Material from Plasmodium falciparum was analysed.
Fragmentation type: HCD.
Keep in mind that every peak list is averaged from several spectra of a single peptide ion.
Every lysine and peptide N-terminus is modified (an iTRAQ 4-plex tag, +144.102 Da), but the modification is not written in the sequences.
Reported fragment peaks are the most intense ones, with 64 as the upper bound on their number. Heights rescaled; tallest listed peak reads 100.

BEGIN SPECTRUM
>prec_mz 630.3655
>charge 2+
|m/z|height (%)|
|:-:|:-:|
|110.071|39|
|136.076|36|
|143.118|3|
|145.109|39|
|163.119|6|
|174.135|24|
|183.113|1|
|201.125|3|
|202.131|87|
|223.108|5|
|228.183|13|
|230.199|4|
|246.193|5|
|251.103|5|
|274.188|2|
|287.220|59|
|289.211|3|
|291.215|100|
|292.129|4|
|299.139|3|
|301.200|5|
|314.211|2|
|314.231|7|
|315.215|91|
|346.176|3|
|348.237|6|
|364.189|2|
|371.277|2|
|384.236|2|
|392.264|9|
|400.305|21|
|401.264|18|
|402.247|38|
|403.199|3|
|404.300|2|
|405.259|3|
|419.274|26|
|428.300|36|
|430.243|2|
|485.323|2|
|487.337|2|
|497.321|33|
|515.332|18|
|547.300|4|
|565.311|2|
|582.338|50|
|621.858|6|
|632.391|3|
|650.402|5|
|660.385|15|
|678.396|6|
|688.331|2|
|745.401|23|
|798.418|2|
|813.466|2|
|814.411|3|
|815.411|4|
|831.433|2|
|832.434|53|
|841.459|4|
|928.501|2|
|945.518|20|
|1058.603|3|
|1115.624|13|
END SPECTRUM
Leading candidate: GIISYYQK - 0.99
Modified residues: only the fixed ones
Elemental formula: C54[13C]6H94N12[15N]2O15
Matched intensity: 85%
Cleavages seen: 7 of 7
Annotated peaks: 291.215 -> y1, 315.215 -> b2, 202.131 -> b1, 287.220 -> a2, 832.434 -> y5, 582.338 -> y3, 145.109 -> cleaved tag, 402.247 -> y2-NH3, 428.300 -> b3, 136.076 -> imm(Y), 497.321 -> b4-H2O, 419.274 -> y2, 174.135 -> a1, 745.401 -> y4, 400.305 -> a3, 945.518 -> y6, 515.332 -> b4, 401.264 -> y2-H2O, 660.385 -> b5-H2O, 678.396 -> b5, 621.858 -> p-NH3++, 223.108 -> int SY-CO, 650.402 -> a5, 251.103 -> int SY, 841.459 -> b6, 292.129 -> int YQ, 815.411 -> y5-NH3, 346.176 -> int ISY-H2O, 1058.603 -> y7, 201.125 -> int IS, 487.337 -> a4, 314.211 -> int IIS, 274.188 -> y1-NH3, 813.466 -> a6, 565.311 -> y3-NH3, 364.189 -> int ISY, 183.113 -> int IS-H2O